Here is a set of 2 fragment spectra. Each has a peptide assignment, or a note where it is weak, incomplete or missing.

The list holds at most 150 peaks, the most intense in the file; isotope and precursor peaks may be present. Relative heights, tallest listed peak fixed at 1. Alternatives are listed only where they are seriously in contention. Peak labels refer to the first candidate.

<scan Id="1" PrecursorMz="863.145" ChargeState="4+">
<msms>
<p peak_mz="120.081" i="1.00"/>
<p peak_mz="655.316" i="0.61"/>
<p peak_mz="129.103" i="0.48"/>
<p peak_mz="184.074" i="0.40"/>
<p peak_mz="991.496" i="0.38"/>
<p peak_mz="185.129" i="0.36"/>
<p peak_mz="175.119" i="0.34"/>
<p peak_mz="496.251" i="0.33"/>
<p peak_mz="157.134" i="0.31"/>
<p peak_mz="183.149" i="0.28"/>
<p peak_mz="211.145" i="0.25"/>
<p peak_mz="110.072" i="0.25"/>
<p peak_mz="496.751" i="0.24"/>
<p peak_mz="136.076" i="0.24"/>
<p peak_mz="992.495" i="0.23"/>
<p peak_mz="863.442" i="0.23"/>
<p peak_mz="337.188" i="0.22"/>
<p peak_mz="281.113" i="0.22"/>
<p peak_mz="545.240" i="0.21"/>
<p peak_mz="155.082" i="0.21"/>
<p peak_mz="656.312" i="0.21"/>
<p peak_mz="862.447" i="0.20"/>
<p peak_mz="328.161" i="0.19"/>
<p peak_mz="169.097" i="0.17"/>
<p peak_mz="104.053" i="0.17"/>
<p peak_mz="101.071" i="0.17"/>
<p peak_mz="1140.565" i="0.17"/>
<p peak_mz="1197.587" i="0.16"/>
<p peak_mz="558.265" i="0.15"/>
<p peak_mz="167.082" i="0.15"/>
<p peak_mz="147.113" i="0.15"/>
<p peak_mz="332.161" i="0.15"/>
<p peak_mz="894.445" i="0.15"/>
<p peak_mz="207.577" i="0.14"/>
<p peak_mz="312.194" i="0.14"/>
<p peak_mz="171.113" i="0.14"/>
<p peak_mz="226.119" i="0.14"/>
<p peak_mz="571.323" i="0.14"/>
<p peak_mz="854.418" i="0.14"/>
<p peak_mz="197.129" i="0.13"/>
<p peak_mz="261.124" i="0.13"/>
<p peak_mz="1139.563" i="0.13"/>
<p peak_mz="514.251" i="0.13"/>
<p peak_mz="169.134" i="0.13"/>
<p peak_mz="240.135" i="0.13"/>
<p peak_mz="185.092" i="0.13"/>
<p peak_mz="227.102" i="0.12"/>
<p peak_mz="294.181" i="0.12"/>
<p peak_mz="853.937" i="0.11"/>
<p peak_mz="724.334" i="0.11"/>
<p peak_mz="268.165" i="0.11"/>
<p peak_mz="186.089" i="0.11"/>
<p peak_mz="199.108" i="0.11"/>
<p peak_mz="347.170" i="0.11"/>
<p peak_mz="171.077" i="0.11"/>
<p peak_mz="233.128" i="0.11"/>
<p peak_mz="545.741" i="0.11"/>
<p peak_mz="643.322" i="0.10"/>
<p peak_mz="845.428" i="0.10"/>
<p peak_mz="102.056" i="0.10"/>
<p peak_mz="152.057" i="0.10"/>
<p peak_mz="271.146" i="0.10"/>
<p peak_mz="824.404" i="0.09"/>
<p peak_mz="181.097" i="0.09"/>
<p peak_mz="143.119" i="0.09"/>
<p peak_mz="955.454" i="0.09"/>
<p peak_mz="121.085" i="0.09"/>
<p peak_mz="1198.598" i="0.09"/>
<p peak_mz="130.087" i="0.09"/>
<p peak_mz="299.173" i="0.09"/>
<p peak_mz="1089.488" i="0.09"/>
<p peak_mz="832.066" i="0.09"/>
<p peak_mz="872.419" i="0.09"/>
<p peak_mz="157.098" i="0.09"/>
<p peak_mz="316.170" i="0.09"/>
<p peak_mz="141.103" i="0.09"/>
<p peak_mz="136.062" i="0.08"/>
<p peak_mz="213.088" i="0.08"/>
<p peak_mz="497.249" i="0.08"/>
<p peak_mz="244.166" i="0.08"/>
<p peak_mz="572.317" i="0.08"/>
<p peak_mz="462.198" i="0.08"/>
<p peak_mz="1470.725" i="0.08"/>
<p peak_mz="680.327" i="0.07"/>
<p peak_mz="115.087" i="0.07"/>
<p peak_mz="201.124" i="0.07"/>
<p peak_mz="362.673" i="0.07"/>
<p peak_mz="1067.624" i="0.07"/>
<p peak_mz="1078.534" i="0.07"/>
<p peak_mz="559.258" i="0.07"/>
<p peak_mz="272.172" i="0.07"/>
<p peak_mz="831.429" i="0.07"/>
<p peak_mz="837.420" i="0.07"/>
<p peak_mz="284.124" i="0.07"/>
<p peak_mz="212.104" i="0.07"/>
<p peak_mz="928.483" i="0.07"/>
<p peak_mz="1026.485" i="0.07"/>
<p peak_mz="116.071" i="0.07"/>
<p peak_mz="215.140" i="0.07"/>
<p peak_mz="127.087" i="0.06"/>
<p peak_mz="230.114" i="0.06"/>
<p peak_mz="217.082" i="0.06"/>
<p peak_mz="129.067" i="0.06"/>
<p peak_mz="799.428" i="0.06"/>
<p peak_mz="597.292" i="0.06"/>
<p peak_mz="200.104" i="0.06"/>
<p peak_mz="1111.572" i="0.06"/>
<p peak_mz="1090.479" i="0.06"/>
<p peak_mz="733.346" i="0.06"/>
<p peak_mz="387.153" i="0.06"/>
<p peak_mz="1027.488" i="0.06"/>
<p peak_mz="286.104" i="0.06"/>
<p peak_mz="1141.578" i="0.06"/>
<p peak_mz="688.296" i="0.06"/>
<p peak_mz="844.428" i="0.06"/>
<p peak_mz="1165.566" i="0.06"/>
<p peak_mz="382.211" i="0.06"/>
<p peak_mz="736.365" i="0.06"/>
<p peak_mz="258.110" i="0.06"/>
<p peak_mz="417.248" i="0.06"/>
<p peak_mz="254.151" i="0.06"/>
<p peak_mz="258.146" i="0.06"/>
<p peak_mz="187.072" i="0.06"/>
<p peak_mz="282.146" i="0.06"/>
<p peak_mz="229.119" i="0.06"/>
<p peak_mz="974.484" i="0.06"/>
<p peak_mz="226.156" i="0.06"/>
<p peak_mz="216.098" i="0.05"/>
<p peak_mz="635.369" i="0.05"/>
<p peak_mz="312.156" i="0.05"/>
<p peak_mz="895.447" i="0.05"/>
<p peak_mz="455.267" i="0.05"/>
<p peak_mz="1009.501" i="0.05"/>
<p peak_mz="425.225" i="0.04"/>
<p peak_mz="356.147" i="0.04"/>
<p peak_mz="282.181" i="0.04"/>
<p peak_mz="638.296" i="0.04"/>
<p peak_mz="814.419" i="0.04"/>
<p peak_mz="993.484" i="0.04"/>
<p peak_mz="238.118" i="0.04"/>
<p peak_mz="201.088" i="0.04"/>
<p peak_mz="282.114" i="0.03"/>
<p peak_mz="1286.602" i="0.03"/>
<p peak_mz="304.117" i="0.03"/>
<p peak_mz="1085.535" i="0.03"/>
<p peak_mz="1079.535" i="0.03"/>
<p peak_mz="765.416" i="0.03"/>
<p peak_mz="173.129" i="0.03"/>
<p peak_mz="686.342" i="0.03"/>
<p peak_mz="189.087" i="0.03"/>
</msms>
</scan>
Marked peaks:
* 104.05 = immonium M
* 110.07 = immonium H
* 120.08 = immonium F
* 121.09 = immonium F isotope
* 136.08 = immonium Y
* 157.13 = a2+
* 175.12 = y1+
* 185.13 = b2+
* 268.17 = int(PGI)
* 282.18 = int(APL)
* 286.10 = int(TSD-H2O)
* 294.18 = int(PLT-H2O)
* 304.12 = int(TSD)
* 312.19 = int(PLT)
* 316.17 = b3+
* 328.16 = y6++
* 332.16 = int(PYA)
* 347.17 = y3+
* 362.67 = y7-H3PO4++
* 496.25 = y10-H3PO4++
* 496.75 = y10-H3PO4++ isotope
* 497.25 = y10-H3PO4++ 2nd isotope
* 514.25 = int(PLTSD)
* 545.24 = y10++
* 545.74 = y10++ isotope
* 558.27 = y5+
* 638.30 = y6-NH3+
* 655.32 = y6+
* 724.33 = y7-H3PO4+
* 837.42 = y8-H3PO4+
* 872.42 = b8+
* 894.45 = y9-H3PO4+
* 895.45 = y9-H3PO4+ isotope
* 991.50 = y10-H3PO4+
* 992.50 = y10-H3PO4+ isotope
* 1026.49 = b10+
* 1027.49 = b10+ isotope
* 1078.53 = y11-H3PO4+
* 1079.54 = y11-H3PO4+ isotope
* 1089.49 = y10+
* 1111.57 = a11+
* 1139.56 = b11+
* 1140.57 = b11+ isotope
* 1141.58 = b11+ 2nd isotope
* 1165.57 = y12-H3PO4+
* 1470.73 = b14+
Shortlist:
1. IAMANSFHPGIPYAPLTSDTTSSPGLS[Phospho]PPNGDR as its M+1 isotope (90%)

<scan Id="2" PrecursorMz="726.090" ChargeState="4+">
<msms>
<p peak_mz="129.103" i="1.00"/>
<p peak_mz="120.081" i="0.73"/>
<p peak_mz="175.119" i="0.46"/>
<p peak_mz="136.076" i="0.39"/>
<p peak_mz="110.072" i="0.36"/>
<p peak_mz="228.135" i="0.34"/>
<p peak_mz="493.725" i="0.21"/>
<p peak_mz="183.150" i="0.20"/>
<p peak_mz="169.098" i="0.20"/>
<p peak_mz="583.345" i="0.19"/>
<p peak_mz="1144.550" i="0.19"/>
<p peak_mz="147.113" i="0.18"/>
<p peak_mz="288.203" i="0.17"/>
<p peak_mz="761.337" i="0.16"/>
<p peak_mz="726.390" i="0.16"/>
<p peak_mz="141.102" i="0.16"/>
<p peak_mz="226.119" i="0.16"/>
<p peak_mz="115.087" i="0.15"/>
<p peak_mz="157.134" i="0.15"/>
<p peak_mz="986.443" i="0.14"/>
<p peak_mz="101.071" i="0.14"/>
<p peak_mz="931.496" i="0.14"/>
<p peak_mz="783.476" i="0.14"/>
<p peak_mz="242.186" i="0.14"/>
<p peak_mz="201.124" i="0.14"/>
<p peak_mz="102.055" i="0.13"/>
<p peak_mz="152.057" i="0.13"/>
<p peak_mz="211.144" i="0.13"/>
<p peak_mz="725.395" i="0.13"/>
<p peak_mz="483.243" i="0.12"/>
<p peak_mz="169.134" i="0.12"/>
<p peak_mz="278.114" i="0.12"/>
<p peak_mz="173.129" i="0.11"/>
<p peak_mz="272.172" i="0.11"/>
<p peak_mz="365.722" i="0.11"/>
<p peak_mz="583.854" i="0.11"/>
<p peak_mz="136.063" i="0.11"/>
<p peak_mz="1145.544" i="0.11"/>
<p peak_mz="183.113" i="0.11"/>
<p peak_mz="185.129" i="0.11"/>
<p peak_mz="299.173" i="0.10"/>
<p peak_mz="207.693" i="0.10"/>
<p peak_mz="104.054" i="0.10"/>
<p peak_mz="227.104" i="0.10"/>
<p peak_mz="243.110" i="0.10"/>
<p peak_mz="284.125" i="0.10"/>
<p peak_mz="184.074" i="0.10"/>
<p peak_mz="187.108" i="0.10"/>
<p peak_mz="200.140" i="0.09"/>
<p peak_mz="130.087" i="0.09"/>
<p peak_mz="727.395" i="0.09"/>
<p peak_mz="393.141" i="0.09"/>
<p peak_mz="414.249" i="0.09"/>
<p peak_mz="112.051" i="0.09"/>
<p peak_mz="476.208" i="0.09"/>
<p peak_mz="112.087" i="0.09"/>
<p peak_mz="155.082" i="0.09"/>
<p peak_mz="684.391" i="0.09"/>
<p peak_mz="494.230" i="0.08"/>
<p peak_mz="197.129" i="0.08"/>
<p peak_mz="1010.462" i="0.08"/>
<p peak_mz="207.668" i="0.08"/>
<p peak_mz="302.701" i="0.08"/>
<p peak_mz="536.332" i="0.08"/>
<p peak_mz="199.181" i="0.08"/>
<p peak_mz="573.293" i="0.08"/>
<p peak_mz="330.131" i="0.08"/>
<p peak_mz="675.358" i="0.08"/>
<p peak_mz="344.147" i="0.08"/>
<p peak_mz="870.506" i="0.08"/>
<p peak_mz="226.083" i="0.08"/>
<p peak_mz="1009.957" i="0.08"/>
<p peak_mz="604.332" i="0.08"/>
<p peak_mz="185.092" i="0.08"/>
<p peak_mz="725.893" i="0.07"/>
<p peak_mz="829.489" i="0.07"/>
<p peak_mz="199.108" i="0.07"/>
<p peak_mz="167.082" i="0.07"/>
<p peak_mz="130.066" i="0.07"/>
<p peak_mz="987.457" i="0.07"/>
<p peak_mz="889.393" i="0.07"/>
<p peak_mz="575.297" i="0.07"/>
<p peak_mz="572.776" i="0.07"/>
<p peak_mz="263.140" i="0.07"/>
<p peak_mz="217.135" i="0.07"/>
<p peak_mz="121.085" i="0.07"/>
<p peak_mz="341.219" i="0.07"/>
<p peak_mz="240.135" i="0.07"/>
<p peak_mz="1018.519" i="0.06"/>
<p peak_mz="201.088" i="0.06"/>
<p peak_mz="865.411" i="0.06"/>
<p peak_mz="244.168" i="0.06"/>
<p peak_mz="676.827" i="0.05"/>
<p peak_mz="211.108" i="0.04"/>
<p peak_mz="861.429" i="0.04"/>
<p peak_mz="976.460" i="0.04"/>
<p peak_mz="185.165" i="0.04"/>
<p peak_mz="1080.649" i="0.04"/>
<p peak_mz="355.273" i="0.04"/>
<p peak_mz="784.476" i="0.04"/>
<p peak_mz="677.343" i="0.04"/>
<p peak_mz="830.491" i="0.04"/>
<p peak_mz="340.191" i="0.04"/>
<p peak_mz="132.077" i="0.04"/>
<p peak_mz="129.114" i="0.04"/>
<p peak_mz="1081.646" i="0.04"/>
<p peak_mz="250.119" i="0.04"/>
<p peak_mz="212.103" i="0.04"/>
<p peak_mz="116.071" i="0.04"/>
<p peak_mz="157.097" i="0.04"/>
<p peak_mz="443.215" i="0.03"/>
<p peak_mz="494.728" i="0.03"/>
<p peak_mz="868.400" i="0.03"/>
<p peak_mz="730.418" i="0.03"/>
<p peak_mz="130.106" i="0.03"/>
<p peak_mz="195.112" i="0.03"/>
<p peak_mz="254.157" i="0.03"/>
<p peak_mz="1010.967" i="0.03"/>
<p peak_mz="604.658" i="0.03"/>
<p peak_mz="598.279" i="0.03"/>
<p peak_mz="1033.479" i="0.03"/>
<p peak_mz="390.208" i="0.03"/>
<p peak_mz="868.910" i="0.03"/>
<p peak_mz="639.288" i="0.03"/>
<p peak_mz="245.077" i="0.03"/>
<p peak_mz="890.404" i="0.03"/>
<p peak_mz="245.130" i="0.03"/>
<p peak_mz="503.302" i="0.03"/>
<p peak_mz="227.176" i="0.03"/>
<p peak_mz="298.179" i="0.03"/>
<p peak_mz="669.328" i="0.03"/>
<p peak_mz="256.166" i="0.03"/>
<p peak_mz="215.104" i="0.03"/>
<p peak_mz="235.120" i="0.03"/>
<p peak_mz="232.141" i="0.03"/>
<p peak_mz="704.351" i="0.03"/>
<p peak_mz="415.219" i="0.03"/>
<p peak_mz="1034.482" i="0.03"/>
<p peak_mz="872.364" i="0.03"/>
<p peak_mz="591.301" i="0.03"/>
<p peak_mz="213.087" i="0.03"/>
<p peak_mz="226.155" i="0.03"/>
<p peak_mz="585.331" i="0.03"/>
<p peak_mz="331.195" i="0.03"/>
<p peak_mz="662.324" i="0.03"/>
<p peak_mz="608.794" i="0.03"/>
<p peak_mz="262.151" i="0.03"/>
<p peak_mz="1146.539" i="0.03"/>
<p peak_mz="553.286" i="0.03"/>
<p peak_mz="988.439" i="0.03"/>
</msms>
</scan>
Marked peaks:
* 101.07 = immonium Q
* 110.07 = immonium H
* 112.09 = immonium R-NH3
* 129.11 = immonium R
* 136.08 = immonium Y
* 169.13 = b3-H2O++
* 175.12 = y1+
* 232.14 = y2+
* 242.19 = b2+
* 284.13 = int(PAD)
* 330.13 = int(DDV)
* 344.15 = int(IDD)
* 355.27 = b3+
* 393.14 = int(YDN)
* 443.22 = int(IDDV)
* 483.24 = y4+
* 493.73 = y8++
* 494.23 = y8++ isotope
* 494.73 = y8++ 2nd isotope
* 585.33 = b5+
* 684.39 = b6+
* 761.34 = y6+
* 868.40 = y16-H3PO4++
* 872.36 = y7-NH3+
* 889.39 = y7+
* 890.40 = y7+ isotope
* 986.44 = y8+
* 1009.96 = y19-H3PO4++
* 1010.46 = y19-H3PO4++ isotope
* 1010.97 = y19-H3PO4++ 2nd isotope
Shortlist:
1. LKIDDVVPADGDRS[Phospho]PSPAPQYDNHGR as its M+2 isotope (55%)
2. LKIDDVVPADGDRSPS[Phospho]PAPQYDNHGR as its M+2 isotope (35%)

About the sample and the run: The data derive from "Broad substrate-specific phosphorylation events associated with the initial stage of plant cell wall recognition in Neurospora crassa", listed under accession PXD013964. This one is from Neurospora crassa. The proteins had been digested by trypsin. Tandem mass spectra were obtained on Q Exactive.